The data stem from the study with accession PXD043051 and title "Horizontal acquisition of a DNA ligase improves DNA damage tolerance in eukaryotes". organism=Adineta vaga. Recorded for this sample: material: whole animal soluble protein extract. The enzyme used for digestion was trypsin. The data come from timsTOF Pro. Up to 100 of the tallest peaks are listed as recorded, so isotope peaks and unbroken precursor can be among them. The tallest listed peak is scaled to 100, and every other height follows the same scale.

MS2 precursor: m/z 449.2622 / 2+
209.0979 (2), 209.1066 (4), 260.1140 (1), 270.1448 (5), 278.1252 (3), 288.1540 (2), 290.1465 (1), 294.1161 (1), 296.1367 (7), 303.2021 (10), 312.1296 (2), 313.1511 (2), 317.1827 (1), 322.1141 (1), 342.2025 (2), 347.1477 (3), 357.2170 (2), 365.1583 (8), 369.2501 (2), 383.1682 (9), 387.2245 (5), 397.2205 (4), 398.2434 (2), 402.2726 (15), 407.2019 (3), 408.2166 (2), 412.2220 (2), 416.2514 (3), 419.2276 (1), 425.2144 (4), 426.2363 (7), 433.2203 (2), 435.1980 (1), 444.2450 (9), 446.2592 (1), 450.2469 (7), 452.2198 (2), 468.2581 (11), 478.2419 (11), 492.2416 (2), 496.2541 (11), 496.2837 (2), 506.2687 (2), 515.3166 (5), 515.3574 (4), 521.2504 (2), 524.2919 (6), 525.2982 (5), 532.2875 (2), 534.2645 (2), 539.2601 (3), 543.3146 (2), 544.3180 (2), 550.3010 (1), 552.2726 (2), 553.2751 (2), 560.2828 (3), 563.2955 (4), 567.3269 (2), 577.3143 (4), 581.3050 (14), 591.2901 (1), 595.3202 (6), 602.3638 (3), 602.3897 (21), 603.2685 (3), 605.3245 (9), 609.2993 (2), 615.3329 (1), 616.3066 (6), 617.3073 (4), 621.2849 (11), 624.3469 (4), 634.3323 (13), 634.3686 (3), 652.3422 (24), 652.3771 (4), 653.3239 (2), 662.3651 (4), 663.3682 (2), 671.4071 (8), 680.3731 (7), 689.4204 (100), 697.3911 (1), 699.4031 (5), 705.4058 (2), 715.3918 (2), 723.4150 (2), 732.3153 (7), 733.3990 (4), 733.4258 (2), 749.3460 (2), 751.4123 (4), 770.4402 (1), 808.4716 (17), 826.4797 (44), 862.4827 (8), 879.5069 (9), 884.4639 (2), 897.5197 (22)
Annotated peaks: 303.2021 y3; 402.2726 y4; 515.3574 y5; 602.3897 y6; 689.4204 y7; 826.4797 y8; 209.1066 b2; 296.1367 b3; 383.1682 b4; 496.2541 b5; 595.3202 b6; 652.3422 b7; 751.4123 b8; 671.4071 y7-H2O; 808.4716 y8-H2O; 278.1252 b3-H2O; 365.1583 b4-H2O; 478.2419 b5-H2O; 577.3143 b6-H2O; 634.3323 b7-H2O; 733.3990 b8-H2O; 468.2581 a5; 567.3269 a6; 624.3469 a7; 723.4150 a8; 897.5197 precursor; 270.1448 int. SSI-H2O; 288.1540 int. SSI; 312.1296 int. HSS; 357.2170 int. SIVG; 369.2501 int. IVGV; 387.2245 int. SSIV; 425.2144 int. HSSI
Peptide call: AHSSIVGVK
Conf.: 99%
Runners-up: nothing close
PTMs: none
Mass error: +2.1 ppm
Intensity explained: 63%
Bonds covered: 8 of 8
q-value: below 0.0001
Neutral mass: 896.510 Da
Residues whose order the peaks leave open: none